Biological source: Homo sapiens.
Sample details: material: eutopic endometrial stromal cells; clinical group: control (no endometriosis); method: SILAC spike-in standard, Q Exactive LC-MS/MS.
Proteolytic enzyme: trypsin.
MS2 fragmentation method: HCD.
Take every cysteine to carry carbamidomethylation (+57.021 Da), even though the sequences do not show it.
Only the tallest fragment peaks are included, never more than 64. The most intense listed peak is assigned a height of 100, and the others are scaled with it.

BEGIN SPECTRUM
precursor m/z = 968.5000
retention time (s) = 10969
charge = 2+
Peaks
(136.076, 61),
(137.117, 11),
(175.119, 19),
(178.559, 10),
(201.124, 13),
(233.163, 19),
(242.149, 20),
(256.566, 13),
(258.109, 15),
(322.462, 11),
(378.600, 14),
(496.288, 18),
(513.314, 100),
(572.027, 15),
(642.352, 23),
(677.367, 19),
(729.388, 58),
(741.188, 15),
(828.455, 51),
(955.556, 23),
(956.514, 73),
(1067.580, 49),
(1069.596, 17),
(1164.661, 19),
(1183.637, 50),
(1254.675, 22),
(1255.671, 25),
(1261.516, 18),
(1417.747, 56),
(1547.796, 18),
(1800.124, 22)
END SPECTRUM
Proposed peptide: LFQEYANLQVSEPQIR as its M+1 isotope
Confidence: probable
Modifications: none | Formula: C87H135N23O27 | Theoretical neutral mass: 1933.9898 Da | Protein match: Protein O-glucosyltransferase 2 (POGLUT2, Q6UW63) | Neutral mass: 1934.985 Da (M+1 peak)
Fragment assignments: 175.119 [y(1) +R] | 513.314 [y(4) +PQI] | 642.352 [y(5) +E] | 729.388 [y(6) +S] | 828.455 [y(7) +V] | 956.514 [y(8) +Q] | 1069.596 [y(9) +L] | 1183.637 [y(10) +N] | 1254.675 [y(11) +A] | 1417.747 [y(12) +Y] | 496.288 [y(4)-NH3] | 233.163 [a(2)] | 242.149 [int. LQ] | 258.109 [int. QE] | 136.076 [immonium Y] | 1255.671 [y(11) isotope]